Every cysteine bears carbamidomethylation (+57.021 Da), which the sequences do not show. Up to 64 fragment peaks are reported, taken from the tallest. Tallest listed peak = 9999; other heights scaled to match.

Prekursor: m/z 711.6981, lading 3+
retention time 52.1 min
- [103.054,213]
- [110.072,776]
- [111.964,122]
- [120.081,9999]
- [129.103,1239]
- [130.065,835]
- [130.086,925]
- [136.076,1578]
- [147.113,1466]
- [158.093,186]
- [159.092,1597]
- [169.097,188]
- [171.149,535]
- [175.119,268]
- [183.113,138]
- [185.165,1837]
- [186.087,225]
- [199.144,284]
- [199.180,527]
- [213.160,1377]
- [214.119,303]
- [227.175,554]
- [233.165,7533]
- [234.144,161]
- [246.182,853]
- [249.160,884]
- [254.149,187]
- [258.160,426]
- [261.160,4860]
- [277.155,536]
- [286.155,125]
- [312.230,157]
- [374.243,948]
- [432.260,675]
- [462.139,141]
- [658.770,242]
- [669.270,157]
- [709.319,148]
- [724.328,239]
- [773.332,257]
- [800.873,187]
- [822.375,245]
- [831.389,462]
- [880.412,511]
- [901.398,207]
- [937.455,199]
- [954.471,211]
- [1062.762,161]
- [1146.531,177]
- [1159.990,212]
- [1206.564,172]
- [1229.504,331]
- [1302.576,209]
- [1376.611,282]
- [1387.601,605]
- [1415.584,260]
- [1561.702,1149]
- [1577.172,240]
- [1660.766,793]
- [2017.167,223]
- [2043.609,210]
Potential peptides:
#1 FLLVVNAGNHDKDYDWVK (99%)
Modified residues: none
Monoisotopic mass: 2132.0691 Da
Precursor mass error: +1.6 ppm
Share of listed intensity explained: 84%
Observed mass: 2132.072 Da
Fragment ions:
mz,ion
120.081,immonium F
233.165,a2
261.160,b2
185.165,internal-LV-CO
159.092,immonium W
136.076,immonium Y
147.113,y1
213.160,internal-LV
129.103,y1-H2O
1561.702,y13
374.243,b3
130.086,y1-NH3
246.182,y2
1660.766,y14
110.072,immonium H
432.260,y3
227.175,internal-LL
171.149,internal-VV-CO
199.180,internal-LL-CO
880.412,y15^2
258.160,internal-WV-CO
214.119,internal-VN
199.144,internal-VV
1376.611,y11
822.375,y14-NH3^2
724.328,y12^2
186.087,internal-NA
1302.576,y10-NH3
158.093,internal-NA-CO
312.230,internal-LVV
286.155,internal-WV

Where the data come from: Sample conditions: organism: Treponema pedis; material: cell pellet. Proteolysis was carried out with trypsin. MS/MS acquired on Q Exactive.